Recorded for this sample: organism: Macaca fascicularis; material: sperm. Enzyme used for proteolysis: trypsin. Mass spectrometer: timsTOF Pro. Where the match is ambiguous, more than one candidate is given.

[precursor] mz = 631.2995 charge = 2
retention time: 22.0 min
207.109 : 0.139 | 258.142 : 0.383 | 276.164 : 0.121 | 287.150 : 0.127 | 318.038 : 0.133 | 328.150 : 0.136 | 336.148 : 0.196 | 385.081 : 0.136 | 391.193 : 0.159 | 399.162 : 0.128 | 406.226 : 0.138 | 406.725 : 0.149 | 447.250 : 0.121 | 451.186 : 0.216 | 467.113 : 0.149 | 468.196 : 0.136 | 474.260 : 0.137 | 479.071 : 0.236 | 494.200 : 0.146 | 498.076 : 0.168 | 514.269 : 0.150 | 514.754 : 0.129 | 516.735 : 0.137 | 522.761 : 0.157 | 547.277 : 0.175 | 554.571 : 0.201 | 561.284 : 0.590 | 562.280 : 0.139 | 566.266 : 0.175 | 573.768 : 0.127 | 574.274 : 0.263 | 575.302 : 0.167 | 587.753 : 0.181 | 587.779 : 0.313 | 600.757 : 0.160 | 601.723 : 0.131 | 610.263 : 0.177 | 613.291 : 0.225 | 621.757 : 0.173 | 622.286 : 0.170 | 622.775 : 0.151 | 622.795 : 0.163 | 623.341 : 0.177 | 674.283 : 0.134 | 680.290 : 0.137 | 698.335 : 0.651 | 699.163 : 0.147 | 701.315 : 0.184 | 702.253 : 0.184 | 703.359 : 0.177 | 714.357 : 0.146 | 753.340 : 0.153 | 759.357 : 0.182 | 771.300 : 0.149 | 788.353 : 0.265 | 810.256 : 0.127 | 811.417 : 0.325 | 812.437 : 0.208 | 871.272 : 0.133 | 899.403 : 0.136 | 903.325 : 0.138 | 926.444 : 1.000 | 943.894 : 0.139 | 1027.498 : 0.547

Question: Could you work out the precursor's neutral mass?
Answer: It is 1260.584 Da, since (m/z − 1.00728) × 2 gives that value.

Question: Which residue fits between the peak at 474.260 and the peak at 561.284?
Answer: The separation is 87.024, consistent with serine (S) at residue mass 87.032.

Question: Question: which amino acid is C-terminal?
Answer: It is lysine (K).

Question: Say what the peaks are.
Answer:
m/z 207.109: a2
m/z 258.142: y2-H2O
m/z 328.150: internal PTE
m/z 336.148: b3
m/z 406.226: y7++
m/z 451.186: b4
m/z 474.260: y4
m/z 561.284: y5
m/z 587.779: y10++
m/z 622.286: precursor-H2O++
m/z 622.795: precursor-NH3++
m/z 698.335: y6
m/z 701.315: b6
m/z 788.353: b7
m/z 811.417: y7
m/z 926.444: y8
m/z 1027.498: y9

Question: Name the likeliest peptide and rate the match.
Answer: SFTDLHSPTEK
How sure: 99%
Not ruled out: none close